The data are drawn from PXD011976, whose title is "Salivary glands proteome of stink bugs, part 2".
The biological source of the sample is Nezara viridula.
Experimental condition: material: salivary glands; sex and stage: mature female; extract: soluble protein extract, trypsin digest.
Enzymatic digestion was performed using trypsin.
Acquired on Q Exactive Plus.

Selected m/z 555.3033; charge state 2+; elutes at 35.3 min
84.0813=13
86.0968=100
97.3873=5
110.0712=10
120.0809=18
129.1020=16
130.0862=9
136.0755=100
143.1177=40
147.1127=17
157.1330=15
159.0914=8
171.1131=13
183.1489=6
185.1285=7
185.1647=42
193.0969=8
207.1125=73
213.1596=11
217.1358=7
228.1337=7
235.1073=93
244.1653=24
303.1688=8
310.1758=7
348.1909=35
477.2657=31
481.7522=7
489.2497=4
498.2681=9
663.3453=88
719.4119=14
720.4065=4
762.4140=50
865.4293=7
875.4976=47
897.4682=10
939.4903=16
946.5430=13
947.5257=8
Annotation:
mz,ion
147.11,y1
477.27,y5
663.35,y6
762.41,y7
875.50,y8
946.54,y9
235.11,b2
348.19,b3
129.10,y1-H2O
130.09,y1-NH3
207.11,a2
157.13,int. AL-CO
185.13,int. AL
185.16,int. LV-CO
213.16,int. LV
84.08,imm(K-NH3)
86.10,imm(L/I)
136.08,imm(Y)
159.09,imm(W)
Match: YALVWGSSVK
Probability correct: 99%
Mods: none | Molecular formula: C53H80N12O14 | Mass error: +0.3 ppm | Backbone bonds with an ion: 6 of 9 | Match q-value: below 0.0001 | Order not fixed by the main ion series: G6-V9